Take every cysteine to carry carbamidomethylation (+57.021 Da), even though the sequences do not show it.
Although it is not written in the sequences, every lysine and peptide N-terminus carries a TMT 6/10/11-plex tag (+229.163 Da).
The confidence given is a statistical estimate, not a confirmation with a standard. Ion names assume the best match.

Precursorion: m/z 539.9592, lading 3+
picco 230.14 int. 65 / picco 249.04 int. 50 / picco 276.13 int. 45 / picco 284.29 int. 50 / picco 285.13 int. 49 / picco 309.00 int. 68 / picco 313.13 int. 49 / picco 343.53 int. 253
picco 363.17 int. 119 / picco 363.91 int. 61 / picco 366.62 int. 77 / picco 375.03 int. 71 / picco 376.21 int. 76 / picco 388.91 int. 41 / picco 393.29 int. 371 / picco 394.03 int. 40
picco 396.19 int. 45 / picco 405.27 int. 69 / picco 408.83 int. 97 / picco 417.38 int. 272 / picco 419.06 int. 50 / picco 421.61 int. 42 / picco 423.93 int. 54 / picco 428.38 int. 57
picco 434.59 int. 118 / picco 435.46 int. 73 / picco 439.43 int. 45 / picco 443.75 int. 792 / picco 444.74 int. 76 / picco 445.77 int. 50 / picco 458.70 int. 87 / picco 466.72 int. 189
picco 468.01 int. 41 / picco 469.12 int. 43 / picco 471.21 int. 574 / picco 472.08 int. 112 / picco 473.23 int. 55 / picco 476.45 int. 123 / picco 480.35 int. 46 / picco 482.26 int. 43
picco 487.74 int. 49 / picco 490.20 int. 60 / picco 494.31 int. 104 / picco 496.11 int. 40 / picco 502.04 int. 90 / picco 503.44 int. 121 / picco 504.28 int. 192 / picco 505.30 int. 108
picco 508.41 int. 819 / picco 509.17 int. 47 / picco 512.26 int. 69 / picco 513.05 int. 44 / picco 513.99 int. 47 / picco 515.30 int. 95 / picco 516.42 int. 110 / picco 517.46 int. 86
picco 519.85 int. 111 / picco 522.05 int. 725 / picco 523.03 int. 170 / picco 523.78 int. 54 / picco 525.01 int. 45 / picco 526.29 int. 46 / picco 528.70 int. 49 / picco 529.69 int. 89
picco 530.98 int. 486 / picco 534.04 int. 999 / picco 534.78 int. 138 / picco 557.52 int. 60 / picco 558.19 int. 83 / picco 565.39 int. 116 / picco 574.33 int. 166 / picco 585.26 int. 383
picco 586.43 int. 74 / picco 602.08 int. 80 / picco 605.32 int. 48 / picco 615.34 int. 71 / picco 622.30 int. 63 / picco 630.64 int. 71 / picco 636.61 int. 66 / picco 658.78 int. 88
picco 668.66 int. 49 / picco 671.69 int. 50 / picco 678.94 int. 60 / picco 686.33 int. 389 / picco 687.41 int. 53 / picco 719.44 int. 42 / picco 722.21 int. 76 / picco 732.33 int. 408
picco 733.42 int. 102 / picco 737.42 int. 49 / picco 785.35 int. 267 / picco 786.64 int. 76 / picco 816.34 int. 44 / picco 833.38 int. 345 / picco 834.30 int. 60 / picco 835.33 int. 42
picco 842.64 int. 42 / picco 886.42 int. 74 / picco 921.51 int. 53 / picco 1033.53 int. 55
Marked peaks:
y4: 471.21
y5 +N: 585.26
y6 +F: 732.33
y6(2+): 366.62
y7 +T: 833.38
y7(2+): 417.38
y8(2+) +V: 466.72
y9(2+) +A: 502.04
b4: 615.34
b5 +A: 686.33
b6 +V: 785.35
b6(2+): 393.29
b7 +T: 886.42
b7(2+): 443.75
b8 +F: 1033.53
b9(2+) +N: 574.33
b3-H2O: 526.29
b8-H2O(2+): 508.41
b9-H2O(2+): 565.39
precursor-H2O(3+): 534.04
y4 13C: 472.08
y5 13C: 586.43
b5 13C: 687.41
y6 13C: 733.42
y7 13C: 834.30
Top hit: GWAAAVTFNPQAR (0.99)
Monoisotopic mass: 1616.8626 Da | Precursor mass error: -4.2 ppm | Matched intensity: 52% | Bonds covered: 6 of 12 | From protein: Phosphoribosylformylglycinamidine synthase (Pfas, D4AB17)

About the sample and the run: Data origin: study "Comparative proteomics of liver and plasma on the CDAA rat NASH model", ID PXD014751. Organism(s): Rattus norvegicus. enzyme=trypsin. Spectra were acquired by CID fragmentation; the instrument was Orbitrap Fusion Lumos. Fragment masses are of low resolution, good to about 0.5 m/z.